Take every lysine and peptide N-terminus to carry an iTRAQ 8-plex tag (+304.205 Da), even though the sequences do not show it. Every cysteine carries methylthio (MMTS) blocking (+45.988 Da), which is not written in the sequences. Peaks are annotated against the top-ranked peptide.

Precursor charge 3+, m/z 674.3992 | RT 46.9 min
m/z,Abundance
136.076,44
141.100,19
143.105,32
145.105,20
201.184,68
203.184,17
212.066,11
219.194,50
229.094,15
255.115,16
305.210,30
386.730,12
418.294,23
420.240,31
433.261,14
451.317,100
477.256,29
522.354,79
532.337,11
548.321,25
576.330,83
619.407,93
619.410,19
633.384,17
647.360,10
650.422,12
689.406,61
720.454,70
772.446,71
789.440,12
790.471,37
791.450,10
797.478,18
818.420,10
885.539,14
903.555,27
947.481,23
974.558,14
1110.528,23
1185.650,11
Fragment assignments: 451.317 -> y(1), 522.354 -> y(2), 619.407 -> y(3), 720.454 -> y(4), 420.240 -> b(1), 477.256 -> b(2), 576.330 -> b(3), 689.406 -> b(4), 790.471 -> b(5), 903.555 -> b(6), 772.446 -> b(5)-H2O, 885.539 -> b(6)-H2O, 1185.650 -> b(9)-NH3, 229.094 -> int(NN), 305.210 -> whole tag
Proposed sequence: DGVLTLANNVTPAK
Match confidence: 0.99
Runners-up: nothing close
Modifications: only the fixed ones
Monoisotopic mass: 2020.1778 Da
Order not fixed by the main ion series: A7-V10

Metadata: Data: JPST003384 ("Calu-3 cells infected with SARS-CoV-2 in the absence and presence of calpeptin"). Species sampled: Homo sapiens. Sample details: strain: Calu-3; material: cells. Protein digestion was performed with trypsin. MS instrument: TripleTOF 5600.